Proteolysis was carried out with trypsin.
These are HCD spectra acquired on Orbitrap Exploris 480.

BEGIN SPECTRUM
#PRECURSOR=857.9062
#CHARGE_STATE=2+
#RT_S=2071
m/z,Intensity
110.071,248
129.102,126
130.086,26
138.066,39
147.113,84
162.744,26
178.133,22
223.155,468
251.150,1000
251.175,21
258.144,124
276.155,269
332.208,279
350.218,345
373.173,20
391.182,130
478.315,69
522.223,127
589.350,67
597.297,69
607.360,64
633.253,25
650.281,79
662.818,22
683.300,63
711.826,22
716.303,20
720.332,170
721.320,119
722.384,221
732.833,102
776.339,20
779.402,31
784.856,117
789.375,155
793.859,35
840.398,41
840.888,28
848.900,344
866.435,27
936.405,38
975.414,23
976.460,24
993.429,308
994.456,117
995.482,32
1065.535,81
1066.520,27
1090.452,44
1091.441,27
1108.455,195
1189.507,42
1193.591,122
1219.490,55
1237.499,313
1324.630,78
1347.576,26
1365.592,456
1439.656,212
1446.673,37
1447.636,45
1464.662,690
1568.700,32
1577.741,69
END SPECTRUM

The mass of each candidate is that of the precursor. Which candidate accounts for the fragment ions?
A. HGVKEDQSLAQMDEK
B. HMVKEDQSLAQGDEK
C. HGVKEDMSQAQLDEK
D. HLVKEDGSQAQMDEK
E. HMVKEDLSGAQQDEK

D, i.e. HLVKEDGSQAQMDEK.

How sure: confident
Fragment annotation: y1 at 147.113; y2 at 276.155; y3 at 391.182; y4 at 522.223; y5 at 650.281; y6 at 721.320; y8 at 936.405; y9 at 993.429; y10 at 1108.455; y11 at 1237.499; y12 at 1365.592; y12++ at 683.300; y13 at 1464.662; y13++ at 732.833; y14 at 1577.741; y14++ at 789.375; b2 at 251.150; b3 at 350.218; b4 at 478.315; b5 at 607.360; b6 at 722.384; b7 at 779.402; b8 at 866.435; b10 at 1065.535; b11 at 1193.591; b11++ at 597.297; b12 at 1324.630; b12++ at 662.818; b13 at 1439.656; b13++ at 720.332; b14 at 1568.700; b14++ at 784.856; y1-H2O at 129.102; y1-NH3 at 130.086; y2-H2O at 258.144; y3-H2O at 373.173; y5-NH3 at 633.253; y9-H2O at 975.414; y10-H2O at 1090.452; y11-H2O at 1219.490; y12-H2O at 1347.576; y13-NH3 at 1447.636; b3-H2O at 332.208; b5-H2O at 589.350; b13-NH3++ at 711.826; b14-NH3++ at 776.339; a2 at 223.155; parent-H2O++ at 848.900; imm H at 110.071